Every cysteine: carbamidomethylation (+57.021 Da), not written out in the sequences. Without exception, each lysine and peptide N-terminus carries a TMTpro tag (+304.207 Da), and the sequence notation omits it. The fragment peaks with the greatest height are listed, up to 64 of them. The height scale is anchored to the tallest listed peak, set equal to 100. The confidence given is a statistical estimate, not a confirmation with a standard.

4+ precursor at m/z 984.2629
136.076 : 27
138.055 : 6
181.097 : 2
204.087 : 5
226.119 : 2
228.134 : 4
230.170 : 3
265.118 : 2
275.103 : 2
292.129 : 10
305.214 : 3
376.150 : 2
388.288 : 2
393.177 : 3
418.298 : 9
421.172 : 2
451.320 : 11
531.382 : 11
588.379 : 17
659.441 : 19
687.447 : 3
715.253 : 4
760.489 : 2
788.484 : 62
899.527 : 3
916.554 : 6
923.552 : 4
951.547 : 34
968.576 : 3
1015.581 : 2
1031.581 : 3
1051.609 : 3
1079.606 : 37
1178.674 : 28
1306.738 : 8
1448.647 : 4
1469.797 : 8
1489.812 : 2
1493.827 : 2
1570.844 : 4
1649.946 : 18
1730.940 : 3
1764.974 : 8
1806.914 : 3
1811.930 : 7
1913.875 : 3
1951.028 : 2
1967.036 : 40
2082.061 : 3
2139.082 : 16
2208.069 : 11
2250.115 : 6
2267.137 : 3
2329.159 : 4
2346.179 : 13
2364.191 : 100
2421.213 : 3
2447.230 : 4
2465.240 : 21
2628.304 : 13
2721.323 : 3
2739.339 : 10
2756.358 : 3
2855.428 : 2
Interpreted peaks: y1 +K = 451.32; y2 +H = 588.38; y3 +V = 687.45; y5 +QT = 916.55; y6 +N[Deamidated] = 1031.58; y9 +GKE = 1649.95; y10 +D = 1764.97; y12 +SD = 1967.04; y13 +D = 2082.06; y14 +G = 2139.08; y15 +Q = 2267.14; y16 +P = 2364.19; y17 +T = 2465.24; y18 +Y = 2628.30; y19 +Q = 2756.36; y20 +V = 2855.43; b1 +I = 418.30; b2 +L = 531.38; b3 +Q = 659.44; b4 +E = 788.48; b5 +Y = 951.55; b6 +Q = 1079.61; b7 +V = 1178.67; b8 +Q = 1306.74; b9 +Y = 1469.80; b10 +T = 1570.84; y5-NH3 = 899.53; y15-NH3 = 2250.12; y16-H2O = 2346.18; y17-H2O = 2447.23; y19-NH3 = 2739.34; a4 = 760.49; a5 = 923.55; a6 = 1051.61; int. PQ = 226.12; int. QV = 228.13; int. YT = 265.12; int. YQ = 292.13; int. QYT = 393.18; int. QEY = 421.17; Imm-Y = 136.08; whole tag = 305.21
Candidates, best first:
1) ILQEYQVQYTPQGDSDDGKEN[Deamidated]QTVHK	0.90
Calculated monoisotopic mass: 3933.0214 Da
Precursor error: +0.3 ppm
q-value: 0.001
Protein's organism: Rattus norvegicus

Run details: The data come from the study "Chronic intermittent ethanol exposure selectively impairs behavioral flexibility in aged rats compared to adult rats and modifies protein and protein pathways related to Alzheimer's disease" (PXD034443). The sample was obtained from Rattus norvegicus. Conditions of this sample: material: hippocampus; time: young adult (8 weeks old at start); tmt mix: ethanol gavage and water gavage rats; fraction: 22. The proteins underwent trypsin digestion. The experiment used Q Exactive HF as its mass spectrometer.